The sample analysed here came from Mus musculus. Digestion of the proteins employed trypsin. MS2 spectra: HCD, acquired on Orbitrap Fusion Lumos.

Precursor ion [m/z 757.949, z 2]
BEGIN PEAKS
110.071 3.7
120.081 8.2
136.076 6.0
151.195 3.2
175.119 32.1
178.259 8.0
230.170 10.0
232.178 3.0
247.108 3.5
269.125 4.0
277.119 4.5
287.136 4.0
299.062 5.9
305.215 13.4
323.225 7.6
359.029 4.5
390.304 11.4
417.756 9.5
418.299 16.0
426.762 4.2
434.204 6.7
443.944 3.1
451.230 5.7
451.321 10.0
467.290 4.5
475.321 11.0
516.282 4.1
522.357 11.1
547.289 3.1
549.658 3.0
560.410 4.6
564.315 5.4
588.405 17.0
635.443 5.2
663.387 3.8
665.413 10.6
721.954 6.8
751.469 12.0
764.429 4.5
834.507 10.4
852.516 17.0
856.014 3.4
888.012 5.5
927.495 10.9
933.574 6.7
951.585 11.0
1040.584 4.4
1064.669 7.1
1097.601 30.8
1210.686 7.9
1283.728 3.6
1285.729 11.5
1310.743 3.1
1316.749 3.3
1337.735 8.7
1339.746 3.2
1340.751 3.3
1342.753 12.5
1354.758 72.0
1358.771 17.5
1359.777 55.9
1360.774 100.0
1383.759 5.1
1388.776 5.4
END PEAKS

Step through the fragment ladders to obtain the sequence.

In neutral form, the 2+ precursor at m/z 757.949 has a mass of 1513.883 Da.

Stepping through the y ions from the C-terminus, beginning from water plus a proton (19.018):
y1 175.119: +156.101 = R
y3 451.230: +276.111 = a gap (could be E + F, in either order)
y4 564.315: +113.085 = L/I
y5 663.387: +99.072 = V
y6 764.429: +101.042 = T
y7 927.495: +163.066 = Y
y8 1040.584: +113.089 = L/I
y9 1097.601: +57.017 = G
Interval from the last y ion to the full peptide (MH+): 417.29 = L/I with the terminal +304.21

Take a proton (1.007) as the start and read the b series from the N-terminus:
b1 418.299: +417.292 = L/I with the terminal +304.21
b2 475.321: +57.022 = G
b3 588.405: +113.084 = L/I
b4 751.469: +163.064 = Y
b5 852.516: +101.047 = T
b6 951.585: +99.069 = V
b7 1064.669: +113.084 = L/I
Going from the last b ion to the whole peptide (MH+ minus water): 432.21 = a stretch that the mass alone does not identify

Partial sequence: [+304.2071]-LGLYTVL[276.111 Da]R. L is written for L/I.

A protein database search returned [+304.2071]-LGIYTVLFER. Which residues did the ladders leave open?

FE weighs 276.111, for the gap of 276.111.
The whole peptide comes to 1513.883 Da, against 1513.883 measured.

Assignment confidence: 99%
Peak identities:
* 120.081 = F immonium
* 136.076 = Y immonium
* 175.119 = y1
* 287.136 = y2-NH3
* 305.215 = intact tag
* 390.304 = a1
* 418.299 = b1
* 434.204 = y3-NH3
* 451.230 = y3
* 475.321 = b2
* 547.289 = y4-NH3
* 560.410 = a3
* 564.315 = y4
* 588.405 = b3
* 663.387 = y5
* 751.469 = b4
* 764.429 = y6
* 834.507 = b5-H2O
* 852.516 = b5
* 927.495 = y7
* 933.574 = b6-H2O
* 951.585 = b6
* 1040.584 = y8
* 1064.669 = b7
* 1097.601 = y9